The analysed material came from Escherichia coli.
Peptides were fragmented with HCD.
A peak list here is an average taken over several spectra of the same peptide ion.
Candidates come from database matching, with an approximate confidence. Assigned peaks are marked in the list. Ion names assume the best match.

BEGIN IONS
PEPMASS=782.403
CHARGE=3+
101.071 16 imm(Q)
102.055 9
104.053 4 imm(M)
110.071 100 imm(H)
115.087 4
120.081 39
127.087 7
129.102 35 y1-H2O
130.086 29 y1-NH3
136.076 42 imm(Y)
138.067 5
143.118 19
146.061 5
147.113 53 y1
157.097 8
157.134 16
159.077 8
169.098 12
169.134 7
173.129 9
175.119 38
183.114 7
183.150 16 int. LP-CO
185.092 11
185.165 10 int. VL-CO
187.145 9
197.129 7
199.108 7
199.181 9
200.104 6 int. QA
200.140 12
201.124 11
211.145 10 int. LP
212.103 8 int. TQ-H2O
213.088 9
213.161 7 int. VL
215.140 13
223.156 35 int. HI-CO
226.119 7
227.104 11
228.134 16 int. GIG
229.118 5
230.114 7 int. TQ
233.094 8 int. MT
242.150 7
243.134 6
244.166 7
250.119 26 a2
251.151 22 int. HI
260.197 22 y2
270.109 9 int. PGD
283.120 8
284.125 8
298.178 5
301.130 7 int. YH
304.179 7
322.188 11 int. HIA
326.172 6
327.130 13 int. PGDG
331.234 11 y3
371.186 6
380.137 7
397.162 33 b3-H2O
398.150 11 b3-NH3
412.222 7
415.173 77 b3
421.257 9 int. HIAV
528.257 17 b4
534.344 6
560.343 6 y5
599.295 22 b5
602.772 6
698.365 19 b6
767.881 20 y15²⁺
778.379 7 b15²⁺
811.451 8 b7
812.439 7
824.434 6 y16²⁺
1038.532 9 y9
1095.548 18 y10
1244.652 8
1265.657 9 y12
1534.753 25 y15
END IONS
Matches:
1. NYHIAVLPGDGIGPEVMTQALK with a sodium ion in place of a proton (+21.982 Da); the site is not settled (confidence 99%)
Protein: 3-isopropylmalate dehydrogenase (leuB, P30125)